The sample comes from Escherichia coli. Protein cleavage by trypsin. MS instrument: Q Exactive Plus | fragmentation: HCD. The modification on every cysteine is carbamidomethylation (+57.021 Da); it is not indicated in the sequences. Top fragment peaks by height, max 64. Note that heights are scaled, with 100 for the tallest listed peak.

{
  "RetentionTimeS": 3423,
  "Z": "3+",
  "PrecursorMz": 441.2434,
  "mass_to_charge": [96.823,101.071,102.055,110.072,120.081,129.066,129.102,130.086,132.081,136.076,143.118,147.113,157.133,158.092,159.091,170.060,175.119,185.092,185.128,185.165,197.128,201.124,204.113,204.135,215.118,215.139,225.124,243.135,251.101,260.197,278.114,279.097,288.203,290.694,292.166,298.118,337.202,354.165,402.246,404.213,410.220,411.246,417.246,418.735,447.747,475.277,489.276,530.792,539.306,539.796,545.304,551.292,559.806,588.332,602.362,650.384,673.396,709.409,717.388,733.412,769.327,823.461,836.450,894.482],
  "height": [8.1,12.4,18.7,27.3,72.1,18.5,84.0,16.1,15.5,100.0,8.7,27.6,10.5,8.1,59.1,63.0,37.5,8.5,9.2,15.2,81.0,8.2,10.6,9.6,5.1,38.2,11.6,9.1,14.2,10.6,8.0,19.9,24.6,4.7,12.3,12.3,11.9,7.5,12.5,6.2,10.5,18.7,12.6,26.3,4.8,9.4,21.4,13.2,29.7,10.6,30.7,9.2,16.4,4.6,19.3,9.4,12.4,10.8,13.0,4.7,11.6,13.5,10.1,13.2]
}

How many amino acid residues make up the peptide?
11 amino acid residues.

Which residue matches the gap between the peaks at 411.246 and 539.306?
Gap 128.060: glutamine (Q), residue mass 128.059.

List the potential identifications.
1) WQIANGIQHVR | very likely

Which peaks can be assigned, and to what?
101.071 imm Q; 110.072 imm H; 158.092 y1-17; 159.091 imm W; 175.119 y1; 298.118 b2-17; 410.220 b3-18; 411.246 y3; 447.747 y8^2; 539.306 y4; 559.806 y10-17^2; 709.409 y6; 823.461 y7; 894.482 y8

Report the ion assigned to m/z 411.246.
m/z 411.246 corresponds to y3, i.e. the last 3 residues (HVR), charge 1+.

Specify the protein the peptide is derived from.
Cytosine deaminase (codA, P25524), residues 111 to 121.